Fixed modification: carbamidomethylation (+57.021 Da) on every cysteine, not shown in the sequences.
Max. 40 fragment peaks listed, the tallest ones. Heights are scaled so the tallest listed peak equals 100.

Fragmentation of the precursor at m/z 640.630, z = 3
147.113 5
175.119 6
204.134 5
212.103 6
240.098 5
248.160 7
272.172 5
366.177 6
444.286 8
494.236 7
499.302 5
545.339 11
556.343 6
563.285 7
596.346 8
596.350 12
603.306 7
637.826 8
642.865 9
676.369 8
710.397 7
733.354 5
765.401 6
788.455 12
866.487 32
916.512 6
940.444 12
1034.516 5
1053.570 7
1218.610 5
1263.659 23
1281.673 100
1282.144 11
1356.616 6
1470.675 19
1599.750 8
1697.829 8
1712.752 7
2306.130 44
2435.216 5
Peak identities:
147.113,y1 +K
204.134,y2 +G
563.285,y5 +LMD
676.369,y6 +I
1470.675,b13
Putative peptide: KCHTCQN(+0.98)GGTVILMDGK, fair
Precursor neutral mass: 1918.868 Da

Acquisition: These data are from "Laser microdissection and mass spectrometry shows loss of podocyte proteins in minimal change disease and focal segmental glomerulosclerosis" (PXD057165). The sample derives from Homo sapiens. Observational proteomic study comparing podocyte proteins in laser-microdissected glomeruli from kidney biopsies of adults with minimal change disease and primary focal segmental glomerulosclerosis against membranous nephropathy (proteinuric control) and time-zero kidney transplant biopsies (nonproteinuric control). Each case was processed and analysed separately by label-free LC-MS/MS. Sample details: material: kidney glomeruli (laser-microdissected, FFPE biopsy); clinical group: membranous nephropathy. Protein digestion was performed with trypsin. Source instrument: Q Exactive.